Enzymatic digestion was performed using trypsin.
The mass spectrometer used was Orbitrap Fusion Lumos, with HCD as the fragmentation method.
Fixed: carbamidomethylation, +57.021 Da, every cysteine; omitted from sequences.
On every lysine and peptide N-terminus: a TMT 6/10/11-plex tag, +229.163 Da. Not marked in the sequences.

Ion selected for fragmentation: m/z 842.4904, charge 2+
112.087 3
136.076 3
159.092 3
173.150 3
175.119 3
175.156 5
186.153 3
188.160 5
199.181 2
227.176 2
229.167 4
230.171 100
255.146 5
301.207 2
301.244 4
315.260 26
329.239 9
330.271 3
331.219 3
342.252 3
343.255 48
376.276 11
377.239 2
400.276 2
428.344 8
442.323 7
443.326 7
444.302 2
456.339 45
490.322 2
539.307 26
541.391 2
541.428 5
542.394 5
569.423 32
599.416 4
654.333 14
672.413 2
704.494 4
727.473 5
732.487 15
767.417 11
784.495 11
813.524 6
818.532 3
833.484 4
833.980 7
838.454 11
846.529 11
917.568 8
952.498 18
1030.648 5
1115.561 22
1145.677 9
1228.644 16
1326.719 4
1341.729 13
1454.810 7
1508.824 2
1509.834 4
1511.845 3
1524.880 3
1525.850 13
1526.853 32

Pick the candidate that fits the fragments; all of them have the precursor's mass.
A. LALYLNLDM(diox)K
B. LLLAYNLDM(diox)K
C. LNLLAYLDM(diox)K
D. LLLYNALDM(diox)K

Answer: D
Matched b and y ions: 9 for A, 13 for B, 9 for C and 17 for D.

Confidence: very likely
Fragment annotation: 230.171 [tag ion]; 343.255 [b(1)]; 456.339 [b(2)]; 569.423 [b(3)]; 315.260 [a(1)]; 539.307 [y(2)]; 1115.561 [y(7)]; 952.498 [y(6)]; 1228.644 [y(8)]; 732.487 [b(4)]; 654.333 [y(3)]; 1341.729 [y(9)]; 838.454 [y(5)]; 376.276 [y(1)]; 767.417 [y(4)]; 846.529 [b(5)]; 1145.677 [b(8)]; 428.344 [a(2)]; 917.568 [b(6)]; 833.980 [prec-NH3²⁺]; 541.428 [a(3)]; 1030.648 [b(7)]; 833.484 [prec-H2O²⁺]; 704.494 [a(4)]; 136.076 [immonium Y]; 818.532 [a(5)]; 227.176 [LL internal]; 199.181 [LL-CO internal]